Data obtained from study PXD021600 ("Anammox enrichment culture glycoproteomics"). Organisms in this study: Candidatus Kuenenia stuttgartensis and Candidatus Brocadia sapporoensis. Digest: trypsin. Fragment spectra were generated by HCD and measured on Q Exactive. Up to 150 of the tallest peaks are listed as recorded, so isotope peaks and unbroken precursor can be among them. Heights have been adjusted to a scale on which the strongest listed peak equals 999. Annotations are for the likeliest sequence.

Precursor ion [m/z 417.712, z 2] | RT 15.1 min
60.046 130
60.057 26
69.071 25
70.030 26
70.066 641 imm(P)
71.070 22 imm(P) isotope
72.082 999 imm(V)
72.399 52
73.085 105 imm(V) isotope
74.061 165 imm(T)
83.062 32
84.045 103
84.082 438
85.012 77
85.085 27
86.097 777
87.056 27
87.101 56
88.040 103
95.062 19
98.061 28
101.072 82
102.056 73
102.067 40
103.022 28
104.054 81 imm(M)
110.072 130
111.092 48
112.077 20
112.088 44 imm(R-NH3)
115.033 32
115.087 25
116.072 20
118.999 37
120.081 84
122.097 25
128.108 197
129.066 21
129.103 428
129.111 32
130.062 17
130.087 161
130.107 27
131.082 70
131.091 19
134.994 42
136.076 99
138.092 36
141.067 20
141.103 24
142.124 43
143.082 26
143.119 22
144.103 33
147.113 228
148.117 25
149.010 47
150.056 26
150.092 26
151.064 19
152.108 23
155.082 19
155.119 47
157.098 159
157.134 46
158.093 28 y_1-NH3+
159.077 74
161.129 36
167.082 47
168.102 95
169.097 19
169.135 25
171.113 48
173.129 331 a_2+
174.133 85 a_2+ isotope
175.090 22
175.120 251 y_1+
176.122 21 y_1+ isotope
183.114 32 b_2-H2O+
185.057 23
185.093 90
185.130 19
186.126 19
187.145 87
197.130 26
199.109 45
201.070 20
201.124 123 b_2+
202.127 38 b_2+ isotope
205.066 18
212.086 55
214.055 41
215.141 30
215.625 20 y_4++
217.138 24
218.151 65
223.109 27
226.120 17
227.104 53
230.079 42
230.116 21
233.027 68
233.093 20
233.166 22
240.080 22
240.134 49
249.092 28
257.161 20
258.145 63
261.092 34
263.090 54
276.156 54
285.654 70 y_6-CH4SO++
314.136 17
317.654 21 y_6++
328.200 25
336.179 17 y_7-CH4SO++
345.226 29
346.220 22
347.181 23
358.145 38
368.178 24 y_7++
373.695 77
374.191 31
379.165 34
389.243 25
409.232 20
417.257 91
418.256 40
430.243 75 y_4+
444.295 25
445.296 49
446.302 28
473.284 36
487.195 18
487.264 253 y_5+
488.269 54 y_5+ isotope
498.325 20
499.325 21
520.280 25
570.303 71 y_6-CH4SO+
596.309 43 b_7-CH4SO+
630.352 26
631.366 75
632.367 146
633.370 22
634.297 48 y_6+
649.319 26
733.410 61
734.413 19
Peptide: VTM[Oxidation]GPTGR
Posterior probability: 98%
Modified residues: oxidation on M3
Chemical formula: C33H59N11O12S
Monoisotopic mass: 833.4065 Da
Bond coverage: 5 of 7
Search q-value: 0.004
Residues whose order the peaks leave open: P5-G7